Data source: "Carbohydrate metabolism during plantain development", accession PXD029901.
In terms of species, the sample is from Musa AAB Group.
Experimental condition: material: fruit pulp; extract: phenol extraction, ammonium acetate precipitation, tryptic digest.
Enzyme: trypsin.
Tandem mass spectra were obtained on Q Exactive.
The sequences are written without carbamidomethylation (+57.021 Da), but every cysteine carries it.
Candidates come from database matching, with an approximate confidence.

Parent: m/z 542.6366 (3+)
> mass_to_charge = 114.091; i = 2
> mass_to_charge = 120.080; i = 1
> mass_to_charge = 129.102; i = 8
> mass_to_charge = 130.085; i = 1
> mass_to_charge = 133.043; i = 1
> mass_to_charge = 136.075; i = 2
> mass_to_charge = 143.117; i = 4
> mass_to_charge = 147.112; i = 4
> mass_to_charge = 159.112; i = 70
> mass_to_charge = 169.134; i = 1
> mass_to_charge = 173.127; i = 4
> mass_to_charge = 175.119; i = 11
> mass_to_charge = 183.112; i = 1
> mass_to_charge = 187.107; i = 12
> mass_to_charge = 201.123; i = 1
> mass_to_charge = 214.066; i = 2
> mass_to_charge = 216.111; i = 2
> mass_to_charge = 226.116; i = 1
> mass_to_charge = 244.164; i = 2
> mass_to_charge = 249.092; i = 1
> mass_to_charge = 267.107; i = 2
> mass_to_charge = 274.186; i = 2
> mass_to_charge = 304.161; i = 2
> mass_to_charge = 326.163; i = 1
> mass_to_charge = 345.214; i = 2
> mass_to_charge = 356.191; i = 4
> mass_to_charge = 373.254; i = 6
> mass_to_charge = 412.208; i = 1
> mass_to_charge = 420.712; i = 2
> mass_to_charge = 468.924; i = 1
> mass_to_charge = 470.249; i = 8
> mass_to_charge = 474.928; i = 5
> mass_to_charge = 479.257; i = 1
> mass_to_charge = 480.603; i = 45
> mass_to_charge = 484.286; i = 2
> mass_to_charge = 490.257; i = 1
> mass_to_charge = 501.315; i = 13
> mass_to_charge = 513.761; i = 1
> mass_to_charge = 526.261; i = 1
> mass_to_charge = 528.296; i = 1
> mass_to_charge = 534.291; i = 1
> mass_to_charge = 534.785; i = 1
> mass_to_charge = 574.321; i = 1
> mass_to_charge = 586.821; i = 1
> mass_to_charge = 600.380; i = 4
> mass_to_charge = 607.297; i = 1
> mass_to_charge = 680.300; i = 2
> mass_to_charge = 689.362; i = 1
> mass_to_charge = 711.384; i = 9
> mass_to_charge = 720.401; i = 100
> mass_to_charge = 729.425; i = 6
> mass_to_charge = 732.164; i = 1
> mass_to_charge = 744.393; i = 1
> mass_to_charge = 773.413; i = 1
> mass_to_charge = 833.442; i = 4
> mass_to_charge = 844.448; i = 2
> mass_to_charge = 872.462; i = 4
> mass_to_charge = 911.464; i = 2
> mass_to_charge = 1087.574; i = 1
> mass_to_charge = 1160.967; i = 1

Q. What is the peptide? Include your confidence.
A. SVPVRKDDEVQVVR (near certain)

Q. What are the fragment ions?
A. 720.401 is y12++; 159.112 is a2; 480.603 is y12+++; 501.315 is y4; 187.107 is b2; 175.119 is y1; 729.425 is y6; 373.254 is y3; 600.380 is y5; 844.448 is y7; 484.286 is y4-NH3; 274.186 is y2; 1087.574 is y9; 513.761 is b9++